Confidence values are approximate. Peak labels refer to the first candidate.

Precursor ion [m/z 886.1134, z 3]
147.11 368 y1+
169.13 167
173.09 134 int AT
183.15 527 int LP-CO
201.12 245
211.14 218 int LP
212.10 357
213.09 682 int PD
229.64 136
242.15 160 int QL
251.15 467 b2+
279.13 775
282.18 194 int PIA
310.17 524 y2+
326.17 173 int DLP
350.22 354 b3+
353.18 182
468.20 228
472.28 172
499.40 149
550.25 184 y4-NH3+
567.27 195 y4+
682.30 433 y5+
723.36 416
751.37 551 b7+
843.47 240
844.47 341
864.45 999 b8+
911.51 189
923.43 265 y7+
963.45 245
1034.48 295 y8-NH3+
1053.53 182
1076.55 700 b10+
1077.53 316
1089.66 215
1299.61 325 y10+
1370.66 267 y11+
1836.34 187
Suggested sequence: IHVQGTDLPDPIATFQQLDQEYK - 99%
PTMs: none; Molecular formula: C119H182N30O39; Monoisotopic mass: 2655.3180 Da; Precursor mass error: +0.1 ppm; Matched intensity: 63%; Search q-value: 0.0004; From protein: Probable ATP-dependent RNA helicase DDX52 (DDX52, Q9Y2R4); Residues: 149-171; Protein's organism: Homo sapiens; Order taken from the database: I1-H2, Q4-D7, P9-D10, P11-I12, T14-Q16, Q17-L18, Q20-E21

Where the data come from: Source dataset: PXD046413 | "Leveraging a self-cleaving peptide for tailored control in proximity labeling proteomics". Sample origin: Homo sapiens. Experimental condition: material: cells; extract: streptavidin pull-down of biotinylated proteins. Proteolysis was carried out with trypsin. Instrument = Q Exactive HF. Processing: isotope clusters collapsed and converted to charge 1; other peaks left as measured.